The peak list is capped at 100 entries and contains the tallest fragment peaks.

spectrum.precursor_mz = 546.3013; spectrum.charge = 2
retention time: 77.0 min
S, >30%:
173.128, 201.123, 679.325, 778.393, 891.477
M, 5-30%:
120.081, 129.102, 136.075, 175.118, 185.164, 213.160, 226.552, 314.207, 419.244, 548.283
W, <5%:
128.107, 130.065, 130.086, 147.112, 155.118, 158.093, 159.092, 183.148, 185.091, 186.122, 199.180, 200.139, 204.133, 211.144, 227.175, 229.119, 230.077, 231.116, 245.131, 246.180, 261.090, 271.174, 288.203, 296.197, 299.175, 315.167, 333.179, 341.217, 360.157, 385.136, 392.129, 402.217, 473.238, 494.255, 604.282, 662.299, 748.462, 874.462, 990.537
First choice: TVLVMEMIR - very high, 99%
Formula: C47H86N12O13S2
Monoisotopic mass: 1090.5879 Da
Precursor mass error: +0.2 ppm
Matched intensity: 84%
Cleavages seen: 8 of 8
Source protein: ATP synthase subunit beta (atpD, H9UB85)
Position in protein: 162-170
Taxon: Fervidobacterium pennivorans
Precursor neutral mass: 1090.588 Da
Order not shown by the fragments: none
Fragment matches: 175.118 -> y_1+ +R | 288.203 -> y_2+ +I | 419.244 -> y_3+ +M | 548.283 -> y_4+ +E | 679.325 -> y_5+ +M | 778.393 -> y_6+ +V | 891.477 -> y_7+ +L | 990.537 -> y_8+ +V | 201.123 -> b_2+ +TV | 314.207 -> b_3+ +L | 158.093 -> y_1-NH3+ | 271.174 -> y_2-NH3+ | 402.217 -> y_3-NH3+ | 662.299 -> y_5-NH3+ | 296.197 -> b_3-H2O+ | 173.128 -> a_2+ | 185.164 -> internal VL-CO | 213.160 -> internal VL | 231.116 -> internal VM | 245.131 -> internal MI | 261.090 -> internal ME | 360.157 -> internal VME | 392.129 -> internal MEM | 473.238 -> internal LVME

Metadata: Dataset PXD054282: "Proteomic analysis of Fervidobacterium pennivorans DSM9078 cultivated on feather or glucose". Organism of origin: Fervidobacterium pennivorans DSM 9078. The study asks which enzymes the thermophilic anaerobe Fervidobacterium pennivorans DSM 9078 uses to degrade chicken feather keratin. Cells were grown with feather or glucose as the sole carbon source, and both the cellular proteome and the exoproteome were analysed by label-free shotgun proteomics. Recorded for this sample: strain: DSM 9078; genome: CP003260. The enzyme used for digestion was trypsin. Note that the instrument was Orbitrap Exploris 480.